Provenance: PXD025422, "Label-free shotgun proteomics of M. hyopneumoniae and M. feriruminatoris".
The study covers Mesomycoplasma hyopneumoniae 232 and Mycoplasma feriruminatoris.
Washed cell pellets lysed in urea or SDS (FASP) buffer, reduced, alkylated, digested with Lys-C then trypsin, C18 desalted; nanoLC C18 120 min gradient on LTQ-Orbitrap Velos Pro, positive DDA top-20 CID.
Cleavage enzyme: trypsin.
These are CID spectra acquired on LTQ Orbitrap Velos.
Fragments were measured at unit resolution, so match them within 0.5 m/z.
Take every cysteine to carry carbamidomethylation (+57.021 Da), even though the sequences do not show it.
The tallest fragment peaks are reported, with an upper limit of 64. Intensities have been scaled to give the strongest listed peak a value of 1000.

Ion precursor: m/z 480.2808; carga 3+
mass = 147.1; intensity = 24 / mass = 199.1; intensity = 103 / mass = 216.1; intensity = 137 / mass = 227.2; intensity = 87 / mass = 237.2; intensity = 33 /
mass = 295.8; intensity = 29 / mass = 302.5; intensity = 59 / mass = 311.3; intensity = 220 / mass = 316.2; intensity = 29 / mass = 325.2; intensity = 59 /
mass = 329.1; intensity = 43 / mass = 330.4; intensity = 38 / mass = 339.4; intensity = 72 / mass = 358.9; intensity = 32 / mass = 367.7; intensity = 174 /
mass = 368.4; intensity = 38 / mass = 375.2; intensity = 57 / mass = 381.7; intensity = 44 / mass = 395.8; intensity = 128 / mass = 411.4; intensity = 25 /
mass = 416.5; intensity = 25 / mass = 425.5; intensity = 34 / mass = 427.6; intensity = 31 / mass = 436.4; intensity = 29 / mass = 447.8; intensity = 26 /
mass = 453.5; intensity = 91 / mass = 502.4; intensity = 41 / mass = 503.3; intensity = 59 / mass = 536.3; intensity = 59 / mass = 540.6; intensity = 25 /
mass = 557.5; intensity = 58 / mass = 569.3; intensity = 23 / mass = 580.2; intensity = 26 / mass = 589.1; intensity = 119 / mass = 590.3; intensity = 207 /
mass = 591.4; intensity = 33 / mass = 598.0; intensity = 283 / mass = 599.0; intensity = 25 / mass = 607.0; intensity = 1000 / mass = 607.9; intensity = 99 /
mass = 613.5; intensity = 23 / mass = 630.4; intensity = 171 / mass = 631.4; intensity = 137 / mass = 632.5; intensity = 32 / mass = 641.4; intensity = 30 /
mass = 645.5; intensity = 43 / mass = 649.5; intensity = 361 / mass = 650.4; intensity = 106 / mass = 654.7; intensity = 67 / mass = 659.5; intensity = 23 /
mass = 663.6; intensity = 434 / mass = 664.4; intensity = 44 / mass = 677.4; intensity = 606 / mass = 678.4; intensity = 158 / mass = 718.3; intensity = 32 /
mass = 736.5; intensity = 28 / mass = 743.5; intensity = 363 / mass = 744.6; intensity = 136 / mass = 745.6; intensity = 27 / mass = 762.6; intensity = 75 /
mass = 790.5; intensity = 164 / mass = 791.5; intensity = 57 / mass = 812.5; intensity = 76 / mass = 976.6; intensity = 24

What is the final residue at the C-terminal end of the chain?
K, that is, lysine.

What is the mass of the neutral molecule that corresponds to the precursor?
Neutral mass = 3 × (m/z − 1.00728) = 1437.821 Da.

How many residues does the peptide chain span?
Peptide length = 13 residues.

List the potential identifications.
ILVHSVISSQIDK
Confidence: very high, 99%
Could also be: none

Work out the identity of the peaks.
607.0 is y11(2+); 677.4 is y6; 663.6 is y12(2+); 649.5 is b6; 598.0 is y11-18(2+); 590.3 is y5; 790.5 is y7; 678.4 is y6 iso1; 395.8 is y7(2+); 650.4 is b6 iso1; 199.1 is a2; 227.2 is b2; 762.6 is b7; 339.4 is y6(2+); 503.3 is y4; 325.2 is b6(2+); 557.5 is y10(2+); 375.2 is y3; 791.5 is y7 iso1; 425.5 is b8(2+); 591.4 is y5 iso1; 976.6 is y9; 147.1 is y1

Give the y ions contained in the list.
y1, y3, y4, y5, y6, y7, y9, y10, y11 and y12.

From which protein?
DNA-directed RNA polymerase subunit beta' (rpoC, Q5ZZS2, Mesomycoplasma hyopneumoniae), residues 1358 to 1370.

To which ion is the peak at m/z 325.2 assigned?
That peak, m/z 325.2, is b6(2+): the first 6 residues (ILVHSV), charge 2+.

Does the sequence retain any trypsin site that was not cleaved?
Count: 0.